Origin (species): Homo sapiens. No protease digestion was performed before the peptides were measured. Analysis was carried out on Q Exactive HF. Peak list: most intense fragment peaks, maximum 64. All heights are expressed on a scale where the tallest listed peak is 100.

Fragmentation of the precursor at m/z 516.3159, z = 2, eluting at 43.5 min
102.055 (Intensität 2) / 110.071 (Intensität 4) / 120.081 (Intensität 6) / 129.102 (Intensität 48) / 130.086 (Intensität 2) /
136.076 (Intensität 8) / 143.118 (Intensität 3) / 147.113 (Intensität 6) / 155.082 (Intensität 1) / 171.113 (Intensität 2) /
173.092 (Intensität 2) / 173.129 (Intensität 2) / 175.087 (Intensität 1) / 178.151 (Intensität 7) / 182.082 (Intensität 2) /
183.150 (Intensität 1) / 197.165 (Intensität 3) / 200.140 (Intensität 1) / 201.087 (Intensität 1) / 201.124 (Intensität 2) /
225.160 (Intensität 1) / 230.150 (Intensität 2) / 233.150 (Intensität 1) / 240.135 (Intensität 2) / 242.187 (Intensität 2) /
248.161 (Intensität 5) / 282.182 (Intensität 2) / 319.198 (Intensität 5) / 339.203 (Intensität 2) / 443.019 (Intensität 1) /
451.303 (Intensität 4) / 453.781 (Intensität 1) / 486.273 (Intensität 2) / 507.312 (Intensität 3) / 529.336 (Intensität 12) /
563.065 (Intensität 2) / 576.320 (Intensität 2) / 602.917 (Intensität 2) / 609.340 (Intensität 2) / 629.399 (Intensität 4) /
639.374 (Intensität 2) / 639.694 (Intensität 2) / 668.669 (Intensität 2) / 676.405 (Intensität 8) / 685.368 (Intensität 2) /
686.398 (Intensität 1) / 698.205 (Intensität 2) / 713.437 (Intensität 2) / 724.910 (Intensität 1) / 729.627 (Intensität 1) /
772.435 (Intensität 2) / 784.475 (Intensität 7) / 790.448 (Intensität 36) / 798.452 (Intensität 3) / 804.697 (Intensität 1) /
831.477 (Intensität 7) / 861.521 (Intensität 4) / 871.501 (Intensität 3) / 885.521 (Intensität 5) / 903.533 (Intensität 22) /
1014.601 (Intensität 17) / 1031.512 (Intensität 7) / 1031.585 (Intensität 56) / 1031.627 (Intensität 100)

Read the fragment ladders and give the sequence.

At charge 2+, a precursor m/z of 516.3159 gives a neutral mass of 1030.617 Da.

y series (read from the C-terminus; start 19.018, water plus a proton):
y1 147.113: +128.095 = K
y2 248.161: +101.048 = T
y3 319.198: +71.037 = A
y5 529.336: +210.138 = possibly L/I + P
y6 676.405: +147.069 = F
y7 790.448: +114.043 = N
y8 903.533: +113.085 = L/I
Final y -> MH+: 128.09 = K

b series, reading in from the N-terminus, initial value a proton (1.007):
b2 242.187: +241.180 = possibly K + L/I
b 713.437: +471.250 = a gap, not read here
b 784.475: +71.038 = A
b 885.521: +101.046 = T
Delta (MH+ - H2O - last b): 128.09 = K

Partial sequence: KLNF<210.138>ATK. Any L could be I.

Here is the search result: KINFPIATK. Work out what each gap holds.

Gap 210.138 -> PI (210.137)
The whole peptide comes to 1030.618 Da, against 1030.617 measured.

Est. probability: 99%
Ion assignments: 1031.627 precursor+, 129.102 y1-H2O+, 790.448 y7+, 903.533 y8+, 529.336 y5+, 676.405 y6+, 784.475 b7+, 120.081 immonium F, 147.113 y1+, 885.521 b8+, 248.161 y2+, 319.198 y3+, 507.312 precursor-H2O++, 486.273 b4-NH3+, 339.203 b3-NH3+, 713.437 b6+, 230.150 y2-H2O+, 282.182 int PIA, 242.187 b2+, 772.435 y7-H2O+, 130.086 y1-NH3+, 225.160 b2-NH3+